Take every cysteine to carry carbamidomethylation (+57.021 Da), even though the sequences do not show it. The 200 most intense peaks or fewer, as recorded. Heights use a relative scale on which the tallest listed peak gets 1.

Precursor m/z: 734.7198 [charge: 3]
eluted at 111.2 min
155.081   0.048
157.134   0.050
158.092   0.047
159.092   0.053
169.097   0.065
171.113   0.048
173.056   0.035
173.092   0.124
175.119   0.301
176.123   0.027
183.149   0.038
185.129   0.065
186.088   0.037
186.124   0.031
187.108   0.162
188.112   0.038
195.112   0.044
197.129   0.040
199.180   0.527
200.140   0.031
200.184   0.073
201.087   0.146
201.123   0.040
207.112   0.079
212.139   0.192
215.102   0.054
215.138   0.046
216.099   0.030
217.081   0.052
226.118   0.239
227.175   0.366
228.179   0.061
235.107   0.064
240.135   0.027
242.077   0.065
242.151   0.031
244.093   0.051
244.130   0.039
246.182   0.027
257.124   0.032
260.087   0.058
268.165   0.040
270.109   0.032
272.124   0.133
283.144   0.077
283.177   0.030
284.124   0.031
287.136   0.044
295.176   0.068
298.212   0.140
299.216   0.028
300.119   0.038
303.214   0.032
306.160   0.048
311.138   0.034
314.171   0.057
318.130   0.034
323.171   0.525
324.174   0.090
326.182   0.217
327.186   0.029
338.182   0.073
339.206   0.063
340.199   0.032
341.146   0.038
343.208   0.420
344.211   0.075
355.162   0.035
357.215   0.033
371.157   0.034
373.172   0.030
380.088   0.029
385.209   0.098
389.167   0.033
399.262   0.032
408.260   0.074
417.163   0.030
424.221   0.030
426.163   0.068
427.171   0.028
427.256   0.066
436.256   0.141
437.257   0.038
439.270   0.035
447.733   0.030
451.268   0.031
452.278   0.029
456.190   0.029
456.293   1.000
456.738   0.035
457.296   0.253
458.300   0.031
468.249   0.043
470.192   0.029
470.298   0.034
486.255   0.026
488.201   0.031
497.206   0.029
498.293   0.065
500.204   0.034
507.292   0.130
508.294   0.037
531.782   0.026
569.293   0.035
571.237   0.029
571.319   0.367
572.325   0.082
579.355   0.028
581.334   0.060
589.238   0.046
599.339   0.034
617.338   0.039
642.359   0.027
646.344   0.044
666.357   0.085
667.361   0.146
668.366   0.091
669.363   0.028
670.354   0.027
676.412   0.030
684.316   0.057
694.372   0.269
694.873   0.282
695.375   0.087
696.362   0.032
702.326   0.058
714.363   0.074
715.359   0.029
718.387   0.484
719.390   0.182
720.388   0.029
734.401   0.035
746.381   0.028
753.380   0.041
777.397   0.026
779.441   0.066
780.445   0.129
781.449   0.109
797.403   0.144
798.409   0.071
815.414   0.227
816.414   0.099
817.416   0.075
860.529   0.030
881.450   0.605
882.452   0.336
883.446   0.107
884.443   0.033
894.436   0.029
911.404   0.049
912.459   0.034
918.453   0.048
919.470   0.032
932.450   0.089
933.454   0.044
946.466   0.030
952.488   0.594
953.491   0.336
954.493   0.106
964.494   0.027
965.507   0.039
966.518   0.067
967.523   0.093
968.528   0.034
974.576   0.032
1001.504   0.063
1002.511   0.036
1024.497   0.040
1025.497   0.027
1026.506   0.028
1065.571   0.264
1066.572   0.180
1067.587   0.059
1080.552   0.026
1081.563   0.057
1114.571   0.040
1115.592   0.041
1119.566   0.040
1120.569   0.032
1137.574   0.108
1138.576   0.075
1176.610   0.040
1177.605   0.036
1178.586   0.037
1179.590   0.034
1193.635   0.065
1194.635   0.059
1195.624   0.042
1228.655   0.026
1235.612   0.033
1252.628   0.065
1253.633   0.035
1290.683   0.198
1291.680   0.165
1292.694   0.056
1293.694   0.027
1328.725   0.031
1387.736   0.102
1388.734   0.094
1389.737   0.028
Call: IIAEATDTPPQIAYFDIPAR (near certain)
Formula: C101H156N24O31
Calculated mass: 2201.1368 Da
Precursor mass error: +0.3 ppm
Cleavages seen: 17 of 19
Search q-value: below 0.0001
Source protein: Precorrin-6A synthase [deacetylating] (cobF, Q5LPH4)
Species: Ruegeria pomeroyi
Order not fixed by the main ion series: P18-A19
Annotated peaks: 175.119 y1, 343.208 y3, 456.293 y4, 571.319 y5, 718.387 y6, 881.450 y7, 952.488 y8, 1065.571 y9, 1193.635 y10, 1290.683 y11, 1387.736 y12, 694.372 y12^2, 227.175 b2, 298.212 b3, 427.256 b4, 498.293 b5, 599.339 b6, 714.363 b7, 815.414 b8, 912.459 b9, 1137.574 b11, 158.092 y1-NH3, 326.182 y3-NH3, 439.270 y4-NH3, 1176.610 y10-NH3, 581.334 b6-H2O, 696.362 b7-H2O, 797.403 b8-H2O, 1119.566 b11-H2O, 199.180 a2, 399.262 a4, 470.298 a5, 155.081 AT-H2O internal, 157.134 IA-CO internal, 169.097 PA internal, 173.092 AT internal, 185.129 IA internal, 195.112 PP internal, 201.087 AE internal, 207.112 AY-CO internal, 217.081 TD internal, 226.118 PQ internal, 235.107 AY internal, 242.151 QI internal, 272.124 AEA internal, 283.144 YF-CO internal, 300.119 TDT-H2O internal, 311.138 YF internal, 314.171 IAE internal, 318.130 TDT internal, 323.171 PPQ internal, 373.172 AEAT internal, 385.209 IAEA internal, 389.167 ATDT internal, 417.163 EATD internal, 424.221 TPPQ internal, 426.163 YFD internal, 436.256 PPQI internal, 497.206 AYFD internal, 507.292 PPQIA internal, 670.354 PPQIAY internal, 176.123 y1 13C, 200.184 a2 13C, 228.179 b2 13C, 299.216 b3 13C, 324.174 PPQ internal 13C, 327.186 y3-NH3 13C, 344.211 y3 13C, 437.257 PPQI internal 13C, 457.296 y4 13C, 458.300 y4 13C2, 508.294 PPQIA internal 13C, 572.325 y5 13C, 694.873 y12^2 13C, 695.375 y12^2 13C2, 719.390 y6 13C, 720.388 y6 13C2, 798.409 b8-H2O 13C, 816.414 b8 13C, 817.416 b8 13C2, 882.452 y7 13C, 953.491 y8 13C, 954.493 y8 13C2, 1066.572 y9 13C, 1120.569 b11-H2O 13C, 1138.576 b11 13C, 1177.605 y10-NH3 13C, 1194.635 y10 13C, 1291.680 y11 13C, 1292.694 y11 13C2, 1293.694 y11 13C3, 1388.734 y12 13C, 1389.737 y12 13C2

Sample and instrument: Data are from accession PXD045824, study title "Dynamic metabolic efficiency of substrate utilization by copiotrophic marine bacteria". Species listed for the study: Alteromonas macleodii and Ruegeria pomeroyi DSS-3. The sample: strain: DSS-3; material: cells; medium: glucose + acetate. Digestion was done with trypsin. MS/MS acquired on Orbitrap Fusion.